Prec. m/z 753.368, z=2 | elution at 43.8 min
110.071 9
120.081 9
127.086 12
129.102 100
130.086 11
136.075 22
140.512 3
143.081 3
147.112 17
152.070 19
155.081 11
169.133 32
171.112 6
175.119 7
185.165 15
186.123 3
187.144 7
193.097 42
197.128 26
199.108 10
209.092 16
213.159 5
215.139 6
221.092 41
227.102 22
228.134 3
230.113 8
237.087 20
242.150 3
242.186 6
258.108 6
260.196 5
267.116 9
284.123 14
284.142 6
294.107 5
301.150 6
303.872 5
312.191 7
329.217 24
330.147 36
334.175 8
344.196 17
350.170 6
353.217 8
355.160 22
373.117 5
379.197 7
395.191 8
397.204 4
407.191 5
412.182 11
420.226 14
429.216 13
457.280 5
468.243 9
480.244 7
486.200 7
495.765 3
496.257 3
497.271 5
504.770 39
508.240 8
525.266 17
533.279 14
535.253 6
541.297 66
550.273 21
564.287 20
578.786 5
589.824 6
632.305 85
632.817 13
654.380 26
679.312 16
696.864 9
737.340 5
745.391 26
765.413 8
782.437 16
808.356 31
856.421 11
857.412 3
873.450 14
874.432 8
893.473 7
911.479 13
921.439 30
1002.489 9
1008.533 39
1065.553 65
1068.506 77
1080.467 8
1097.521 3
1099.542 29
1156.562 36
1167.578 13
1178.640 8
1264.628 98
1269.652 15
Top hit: unidentified

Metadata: The sample is from Homo sapiens. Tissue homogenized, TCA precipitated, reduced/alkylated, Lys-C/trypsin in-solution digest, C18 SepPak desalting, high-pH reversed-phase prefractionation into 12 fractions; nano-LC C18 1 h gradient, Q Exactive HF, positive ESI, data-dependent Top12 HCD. The sample was digested using trypsin. The technique used to fragment the peptides was HCD.